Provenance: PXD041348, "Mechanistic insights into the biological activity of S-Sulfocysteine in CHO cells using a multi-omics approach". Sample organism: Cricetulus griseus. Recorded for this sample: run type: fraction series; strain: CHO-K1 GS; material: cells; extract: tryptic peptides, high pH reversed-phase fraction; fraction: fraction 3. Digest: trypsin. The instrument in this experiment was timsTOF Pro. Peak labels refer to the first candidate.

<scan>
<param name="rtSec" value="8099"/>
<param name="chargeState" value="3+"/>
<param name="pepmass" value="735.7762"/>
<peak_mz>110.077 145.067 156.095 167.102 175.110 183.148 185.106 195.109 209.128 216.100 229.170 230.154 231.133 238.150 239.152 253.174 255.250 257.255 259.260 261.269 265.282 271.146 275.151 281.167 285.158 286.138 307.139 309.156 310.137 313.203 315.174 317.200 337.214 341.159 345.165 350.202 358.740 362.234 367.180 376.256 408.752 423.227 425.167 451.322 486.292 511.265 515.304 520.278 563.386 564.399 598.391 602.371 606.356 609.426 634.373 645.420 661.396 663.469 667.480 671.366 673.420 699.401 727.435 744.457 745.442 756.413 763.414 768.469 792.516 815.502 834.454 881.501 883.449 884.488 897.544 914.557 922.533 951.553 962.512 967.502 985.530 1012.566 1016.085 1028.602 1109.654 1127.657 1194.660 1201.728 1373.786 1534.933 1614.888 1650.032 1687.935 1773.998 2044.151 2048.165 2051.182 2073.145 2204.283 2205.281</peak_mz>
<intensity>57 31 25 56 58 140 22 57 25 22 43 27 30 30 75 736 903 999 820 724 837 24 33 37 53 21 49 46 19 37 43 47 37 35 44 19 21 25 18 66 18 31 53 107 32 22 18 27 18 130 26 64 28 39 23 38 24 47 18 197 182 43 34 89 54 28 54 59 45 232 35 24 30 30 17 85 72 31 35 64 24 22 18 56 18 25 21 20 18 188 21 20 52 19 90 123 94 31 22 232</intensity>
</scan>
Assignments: {"y1+ +K(+304.21)": 451.322, "y2+ +L": 564.399, "y3+ +V": 663.469, "y4+ +E": 792.516, "b4+": 673.420, "b5+ +A": 744.457, "b6+ +A": 815.502, "b7+ +V": 914.557, "b9+ +GG": 1028.602, "b10+ +V": 1127.657, "y11-NH3+": 1373.786, "b10-H2O+": 1109.654, "a4+": 645.420}
Match: (+304.21)-SPLAAAVGGVASQEVLK(+304.21) (high)
Mods: a TMTpro tag on the N-terminus and a TMTpro tag on K17
Molecular formula: C86[13C]14H171N21[15N]4O29
Intensity explained: 11%
Bonds covered: 10 of 16
Peptide ends: one end was not made by the enzyme
Order not shown by the fragments: S1-A4, A11-Q13